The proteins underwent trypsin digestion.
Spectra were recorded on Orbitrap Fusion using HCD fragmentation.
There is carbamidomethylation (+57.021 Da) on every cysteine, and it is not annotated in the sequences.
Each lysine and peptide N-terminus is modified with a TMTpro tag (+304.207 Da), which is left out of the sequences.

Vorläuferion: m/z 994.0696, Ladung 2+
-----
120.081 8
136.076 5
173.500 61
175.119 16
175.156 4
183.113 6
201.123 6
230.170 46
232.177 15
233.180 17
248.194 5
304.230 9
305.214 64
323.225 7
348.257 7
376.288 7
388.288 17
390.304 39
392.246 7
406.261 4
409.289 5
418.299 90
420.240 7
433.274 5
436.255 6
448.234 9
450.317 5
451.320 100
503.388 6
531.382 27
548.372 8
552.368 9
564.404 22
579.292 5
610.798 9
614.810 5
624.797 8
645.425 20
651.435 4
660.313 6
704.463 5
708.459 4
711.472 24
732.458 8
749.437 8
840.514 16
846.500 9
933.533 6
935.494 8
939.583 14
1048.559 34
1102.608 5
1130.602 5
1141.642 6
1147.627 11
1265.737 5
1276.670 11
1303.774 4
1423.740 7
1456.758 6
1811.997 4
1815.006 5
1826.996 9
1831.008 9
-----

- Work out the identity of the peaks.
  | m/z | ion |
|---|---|
| 451.320 | y(1) +K |
| 564.404 | y(2) +L |
| 711.472 | y(3) +F |
| 840.514 | y(4) +E |
| 939.583 | y(5) +V |
| 1141.642 | y(7) +SD |
| 1456.758 | y(10) +NSN |
| 418.299 | b(1) +L |
| 531.382 | b(2) +I |
| 645.425 | b(3) +N |
| 732.458 | b(4) +S |
| 846.500 | b(5) +N |
| 933.533 | b(6) +S |
| 1048.559 | b(7) +D |
| 1147.627 | b(8) +V |
| 1276.670 | b(9) +E |
| 1423.740 | b(10) +F |
| 1130.602 | b(8)-NH3 |
| 390.304 | a(1) |
| 503.388 | a(2) |
| 704.463 | a(4) |
| 120.081 | immonium F |
| 305.214 | tag ion |

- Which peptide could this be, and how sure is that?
  LINSNSDVEFLK, almost certain, 99%

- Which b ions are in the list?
  b1, b2, b3, b4, b5, b6, b7, b8, b9 and b10.